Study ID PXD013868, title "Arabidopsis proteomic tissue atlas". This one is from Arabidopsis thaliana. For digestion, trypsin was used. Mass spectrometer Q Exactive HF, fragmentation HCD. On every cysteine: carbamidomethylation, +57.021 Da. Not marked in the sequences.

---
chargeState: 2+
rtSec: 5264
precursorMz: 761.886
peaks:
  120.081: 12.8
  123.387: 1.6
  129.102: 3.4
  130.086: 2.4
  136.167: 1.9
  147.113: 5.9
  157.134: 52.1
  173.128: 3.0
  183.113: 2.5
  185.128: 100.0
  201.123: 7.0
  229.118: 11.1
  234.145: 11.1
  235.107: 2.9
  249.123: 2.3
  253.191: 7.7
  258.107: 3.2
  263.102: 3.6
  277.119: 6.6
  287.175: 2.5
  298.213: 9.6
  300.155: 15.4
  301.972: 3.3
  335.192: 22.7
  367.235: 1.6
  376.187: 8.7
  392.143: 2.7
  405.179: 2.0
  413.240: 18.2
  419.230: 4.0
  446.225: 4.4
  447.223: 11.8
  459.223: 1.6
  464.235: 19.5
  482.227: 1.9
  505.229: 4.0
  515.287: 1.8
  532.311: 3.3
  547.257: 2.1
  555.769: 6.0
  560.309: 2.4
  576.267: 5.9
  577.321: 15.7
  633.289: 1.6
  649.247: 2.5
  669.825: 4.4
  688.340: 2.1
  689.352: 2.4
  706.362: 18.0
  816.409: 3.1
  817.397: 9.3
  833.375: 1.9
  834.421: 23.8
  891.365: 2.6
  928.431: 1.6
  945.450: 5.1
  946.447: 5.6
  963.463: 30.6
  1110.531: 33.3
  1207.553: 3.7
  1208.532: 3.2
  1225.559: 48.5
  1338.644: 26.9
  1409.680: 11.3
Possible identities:
1. IALDFEQELETSK - 0.99
Formula: C67H107N15O25 | Calculated mass: 1521.7563 Da | Share of listed intensity explained: 91% | Backbone bonds with an ion: 12 of 12 | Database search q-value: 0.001 | Neutral mass: 1521.757 Da | Specificity: one end was not made by the enzyme
Explained peaks: 120.081 immonium F | 129.102 y1-H2O | 130.086 y1-NH3 | 147.113 y1 | 157.134 a2 | 185.128 b2 | 201.123 int LD-CO | 229.118 int LD | 234.145 y2 | 235.107 int DF-CO | 249.123 int FE-CO | 258.107 int EQ | 263.102 int DF | 277.119 int FE | 298.213 b3 | 300.155 int ALD | 335.192 y3 | 376.187 int LDF | 392.143 int DFE | 405.179 int FEQ | 413.240 b4 | 446.225 y4-H2O | 447.223 int ALDF | 464.235 y4 | 505.229 int LDFE | 532.311 a5 | 547.257 y9-NH3++ | 555.769 y9++ | 560.309 b5 | 577.321 y5 | 669.825 y11++ | 689.352 b6 | 706.362 y6 | 816.409 y7-H2O | 834.421 y7 | 945.450 y8-H2O | 946.447 b8 | 963.463 y8 | 1110.531 y9 | 1207.553 y10-H2O | 1208.532 y10-NH3 | 1225.559 y10 | 1338.644 y11 | 1409.680 y12